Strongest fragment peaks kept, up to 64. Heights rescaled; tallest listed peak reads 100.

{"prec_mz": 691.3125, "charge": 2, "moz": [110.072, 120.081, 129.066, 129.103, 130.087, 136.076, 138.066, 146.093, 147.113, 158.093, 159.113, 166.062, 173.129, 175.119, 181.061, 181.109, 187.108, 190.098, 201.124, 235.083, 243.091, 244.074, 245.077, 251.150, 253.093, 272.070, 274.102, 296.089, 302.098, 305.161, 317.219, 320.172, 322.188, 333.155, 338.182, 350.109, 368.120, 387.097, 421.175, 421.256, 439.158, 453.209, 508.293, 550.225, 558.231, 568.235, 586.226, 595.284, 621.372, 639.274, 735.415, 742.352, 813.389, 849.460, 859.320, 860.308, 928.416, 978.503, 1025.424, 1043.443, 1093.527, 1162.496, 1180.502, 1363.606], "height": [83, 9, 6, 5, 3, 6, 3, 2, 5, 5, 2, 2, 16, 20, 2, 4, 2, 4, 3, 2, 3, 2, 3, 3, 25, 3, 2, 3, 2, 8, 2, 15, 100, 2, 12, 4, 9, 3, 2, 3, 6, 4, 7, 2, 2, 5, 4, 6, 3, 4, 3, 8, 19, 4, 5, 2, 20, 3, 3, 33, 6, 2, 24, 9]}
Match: QC[+57.0215]DENNLSVFR [99%]
PTMs: carbamidomethylation on C2 | Formula: C56H88N18O21S | Theoretical neutral mass: 1380.6092 Da | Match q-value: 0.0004 | Order not fixed by the main ion series: Q1-C2
Peaks accounted for:
175.119 → y1
322.188 → y2
421.256 → y3
508.293 → y4
621.372 → y5
735.415 → y6
849.460 → y7
978.503 → y8
1093.527 → y9
158.093 → y1-NH3
305.161 → y2-NH3
272.070 → b2-NH3
387.097 → b3-NH3
120.081 → immonium F
Further peaks fit a co-eluting peptide: SLHDDAFSADFR, charge 2, m/z 690.81; its peaks: b2 201.124, b3 338.182, b4 453.209, b5 568.235, y5 595.284, b6 639.274, y6 742.352, y7 813.389, y8 928.416, y9 1043.443, y10 1180.502

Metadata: Species listed for the study: Spodoptera frugiperda and Trichoplusia ni. Proteins were cut into peptides with trypsin. Peaks come from MaxQuant's processed lists, in which most multiply charged fragments are given as 1+.